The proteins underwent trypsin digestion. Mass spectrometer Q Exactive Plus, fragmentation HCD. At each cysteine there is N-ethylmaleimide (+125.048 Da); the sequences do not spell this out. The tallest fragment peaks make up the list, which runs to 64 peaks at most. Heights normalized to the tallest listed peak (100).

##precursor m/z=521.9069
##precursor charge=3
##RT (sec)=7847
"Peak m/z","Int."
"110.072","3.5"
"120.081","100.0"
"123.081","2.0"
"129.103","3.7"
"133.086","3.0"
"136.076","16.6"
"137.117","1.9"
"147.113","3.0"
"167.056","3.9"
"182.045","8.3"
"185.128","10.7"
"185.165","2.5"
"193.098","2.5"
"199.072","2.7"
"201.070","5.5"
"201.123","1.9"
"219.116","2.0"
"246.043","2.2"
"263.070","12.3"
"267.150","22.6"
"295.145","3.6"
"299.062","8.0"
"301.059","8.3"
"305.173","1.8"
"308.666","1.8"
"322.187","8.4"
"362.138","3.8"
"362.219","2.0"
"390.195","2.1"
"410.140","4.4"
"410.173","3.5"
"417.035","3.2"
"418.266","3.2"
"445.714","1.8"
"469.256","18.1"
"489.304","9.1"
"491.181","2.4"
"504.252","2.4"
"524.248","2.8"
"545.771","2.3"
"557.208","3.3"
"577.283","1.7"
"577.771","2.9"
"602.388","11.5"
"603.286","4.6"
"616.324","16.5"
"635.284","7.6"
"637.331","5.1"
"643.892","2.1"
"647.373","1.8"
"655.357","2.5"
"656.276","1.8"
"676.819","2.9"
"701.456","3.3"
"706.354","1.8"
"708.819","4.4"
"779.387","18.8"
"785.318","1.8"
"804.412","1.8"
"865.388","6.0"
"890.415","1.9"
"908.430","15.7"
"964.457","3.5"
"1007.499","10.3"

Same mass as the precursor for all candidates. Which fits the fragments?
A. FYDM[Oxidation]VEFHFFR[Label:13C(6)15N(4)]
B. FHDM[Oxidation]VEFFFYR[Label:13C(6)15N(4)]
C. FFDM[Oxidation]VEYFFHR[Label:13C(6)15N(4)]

FFDM[Oxidation]VEYFFHR[Label:13C(6)15N(4)], candidate C. For the b and y ions, the match counts are 4 for A, 2 for B and 18 for C.

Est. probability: 99%
Fragment assignments: [(110.072, "immonium H"), (120.081, "immonium F"), (136.076, "immonium Y"), (185.128, "y1"), (263.070, "int. DM[Oxidation]"), (267.150, "a2"), (295.145, "b2"), (308.666, "y4^2"), (322.187, "y2"), (362.138, "int. DM[Oxidation]V"), (390.195, "y5^2"), (410.140, "int. FDM[Oxidation]"), (410.173, "b3"), (445.714, "y6-H2O^2"), (469.256, "y3"), (491.181, "int. DM[Oxidation]VE"), (504.252, "y7^2"), (545.771, "y8-CH4SO^2"), (557.208, "b4"), (577.771, "y8^2"), (603.286, "y9-CH4SO^2"), (616.324, "y4"), (635.284, "y9^2"), (656.276, "b5"), (676.819, "y10-CH4SO^2"), (708.819, "y10^2"), (779.387, "y5"), (785.318, "b6"), (890.415, "y6-H2O"), (908.430, "y6"), (1007.499, "y7")]